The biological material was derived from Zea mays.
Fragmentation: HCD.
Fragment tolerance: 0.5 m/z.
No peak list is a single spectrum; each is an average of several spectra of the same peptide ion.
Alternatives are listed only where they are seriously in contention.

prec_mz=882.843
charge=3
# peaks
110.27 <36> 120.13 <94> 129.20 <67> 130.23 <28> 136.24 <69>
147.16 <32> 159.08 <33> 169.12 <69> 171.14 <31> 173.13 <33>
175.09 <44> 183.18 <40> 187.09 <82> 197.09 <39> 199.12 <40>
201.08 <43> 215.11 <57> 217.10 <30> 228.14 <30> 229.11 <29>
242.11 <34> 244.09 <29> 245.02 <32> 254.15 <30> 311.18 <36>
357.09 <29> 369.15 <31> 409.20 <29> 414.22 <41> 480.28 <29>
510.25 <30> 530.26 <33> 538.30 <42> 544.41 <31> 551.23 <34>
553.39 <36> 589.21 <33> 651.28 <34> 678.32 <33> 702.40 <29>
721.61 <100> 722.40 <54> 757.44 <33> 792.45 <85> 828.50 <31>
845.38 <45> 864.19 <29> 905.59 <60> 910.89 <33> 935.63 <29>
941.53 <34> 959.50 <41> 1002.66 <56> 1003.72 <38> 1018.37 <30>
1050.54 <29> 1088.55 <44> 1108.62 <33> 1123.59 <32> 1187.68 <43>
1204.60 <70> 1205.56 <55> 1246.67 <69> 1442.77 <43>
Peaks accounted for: y1 at 147.16, y3 at 409.20, y4 at 480.28, y5 at 551.23, y8 at 792.45, y9 at 905.59, y11²⁺ at 538.30, y14 at 1246.67, y16 at 1442.77, b2 at 242.11, b8 at 845.38, b10²⁺ at 553.39, b11 at 1204.60, y2-H2O at 228.14, imm F at 120.13, b11 M+1 at 1205.56
Proposed peptide: QLQGPLHAIFVPVGGGGLIAGIAAYVK (prob. 99%)
Formula: C125H200N32O31
Order taken from the database: Q1-L2, Q3-A8, I9-F10, P12-V13, G17-L18, A20-I22, Y25-V26